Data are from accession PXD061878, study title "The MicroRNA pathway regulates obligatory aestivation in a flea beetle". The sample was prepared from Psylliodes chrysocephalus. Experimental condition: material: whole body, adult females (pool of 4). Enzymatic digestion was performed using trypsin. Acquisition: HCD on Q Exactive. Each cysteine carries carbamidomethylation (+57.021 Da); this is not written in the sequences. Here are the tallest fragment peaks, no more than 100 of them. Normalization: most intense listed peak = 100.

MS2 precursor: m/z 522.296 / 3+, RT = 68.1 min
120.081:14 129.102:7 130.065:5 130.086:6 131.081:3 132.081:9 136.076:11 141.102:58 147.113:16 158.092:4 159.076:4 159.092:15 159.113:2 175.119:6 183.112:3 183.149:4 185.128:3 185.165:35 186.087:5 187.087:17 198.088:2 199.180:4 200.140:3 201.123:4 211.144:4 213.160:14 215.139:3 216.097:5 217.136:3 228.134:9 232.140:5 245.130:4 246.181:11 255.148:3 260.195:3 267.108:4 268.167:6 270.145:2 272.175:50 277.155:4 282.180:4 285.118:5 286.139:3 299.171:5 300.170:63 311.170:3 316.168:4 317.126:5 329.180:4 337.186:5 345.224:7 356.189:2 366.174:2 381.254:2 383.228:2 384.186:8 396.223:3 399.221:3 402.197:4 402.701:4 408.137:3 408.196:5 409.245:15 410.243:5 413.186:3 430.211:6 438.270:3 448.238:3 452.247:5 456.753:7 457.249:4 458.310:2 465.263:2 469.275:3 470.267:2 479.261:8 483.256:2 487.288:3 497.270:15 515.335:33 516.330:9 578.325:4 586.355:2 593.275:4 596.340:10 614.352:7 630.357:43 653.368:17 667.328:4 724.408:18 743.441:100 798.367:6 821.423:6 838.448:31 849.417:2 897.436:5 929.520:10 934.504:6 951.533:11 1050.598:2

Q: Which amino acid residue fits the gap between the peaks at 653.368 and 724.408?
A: gap=71.040; residue=alanine (A); residue mass=71.037

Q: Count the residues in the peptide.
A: A total of 15 residues.

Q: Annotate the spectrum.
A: 185.165 a2, 838.448 y7, 724.408 y6, 653.368 y5, 147.113 y1, 497.270 b6-H2O, 409.245 y3, 213.160 b2, 951.533 y8, 246.181 y2, 136.076 imm Y, 596.340 b7-H2O, 228.134 int LGG, 129.102 y1-H2O, 614.352 b7, 821.423 y7-NH3, 430.211 int LNAM, 130.086 y1-NH3, 934.504 y8-NH3, 410.243 b5-H2O, 317.126 int NAM, 299.171 int LNA, 408.196 int MLY, 216.097 int GGT, 316.168 int AML, 329.180 int LGGT, 198.088 int GGT-H2O, 1050.598 y9, 586.355 a7

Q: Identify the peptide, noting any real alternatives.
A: VLGGTSVLNAMLYVK
Probability correct: 99%
Probable second peptide in the scan: LWLDGIIGR (2+, m/z 521.81): 175.119 y1, 232.140 y2, 300.170 b2, 345.224 y3, 458.310 y4, 630.357 y6, 743.441 y7, 929.520 y8